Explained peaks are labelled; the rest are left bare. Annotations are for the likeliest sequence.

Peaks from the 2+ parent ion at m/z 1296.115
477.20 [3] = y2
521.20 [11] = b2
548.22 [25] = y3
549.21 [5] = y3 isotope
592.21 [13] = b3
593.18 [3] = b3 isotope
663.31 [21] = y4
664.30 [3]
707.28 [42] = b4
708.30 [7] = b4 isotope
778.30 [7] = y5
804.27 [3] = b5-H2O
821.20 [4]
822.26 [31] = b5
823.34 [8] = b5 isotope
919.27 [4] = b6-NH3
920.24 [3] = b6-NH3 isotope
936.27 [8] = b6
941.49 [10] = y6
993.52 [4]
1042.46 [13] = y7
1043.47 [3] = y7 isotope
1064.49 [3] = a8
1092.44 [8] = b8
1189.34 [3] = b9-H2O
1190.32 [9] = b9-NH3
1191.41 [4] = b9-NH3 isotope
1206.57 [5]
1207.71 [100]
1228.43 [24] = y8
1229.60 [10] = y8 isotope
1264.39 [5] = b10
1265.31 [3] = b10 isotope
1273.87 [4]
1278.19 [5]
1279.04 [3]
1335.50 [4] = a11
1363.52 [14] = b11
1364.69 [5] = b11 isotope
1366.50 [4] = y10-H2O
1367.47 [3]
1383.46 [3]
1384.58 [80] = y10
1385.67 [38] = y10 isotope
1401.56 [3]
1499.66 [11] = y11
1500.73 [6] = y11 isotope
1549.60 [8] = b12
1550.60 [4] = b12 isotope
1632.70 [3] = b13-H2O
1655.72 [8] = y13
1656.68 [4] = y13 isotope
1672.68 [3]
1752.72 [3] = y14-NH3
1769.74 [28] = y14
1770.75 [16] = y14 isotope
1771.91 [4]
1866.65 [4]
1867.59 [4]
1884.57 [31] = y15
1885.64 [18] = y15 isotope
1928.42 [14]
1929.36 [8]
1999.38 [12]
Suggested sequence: (tmt)-QYAN(deam)DNGVDGVWTYDDATK(tmt)
Probability correct: 60%
Other possibilities: (tmt)-QYANDN(deam)GVDGVWTYDDATK(tmt) (40%)
Protein match: Immunoglobulin G-binding protein G (spg, P06654) | Location: 328-346 | Precursor neutral mass: 2590.215 Da

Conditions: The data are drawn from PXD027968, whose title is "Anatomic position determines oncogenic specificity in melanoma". The analysed material came from Homo sapiens. Conditions of this sample: strain: WM3918; material: melanoma cells; genotype: CRKL overexpression; extract: anti-V5 immunoprecipitation; multiplexed groups: V5-tagged CRKL bait (6 replicates) and untagged CRKL control (5 replicates). Peptides were produced with trypsin as the protease. MS instrument: Orbitrap Fusion Lumos | fragmentation: CID. Expect fragment mass errors of up to 0.5 m/z.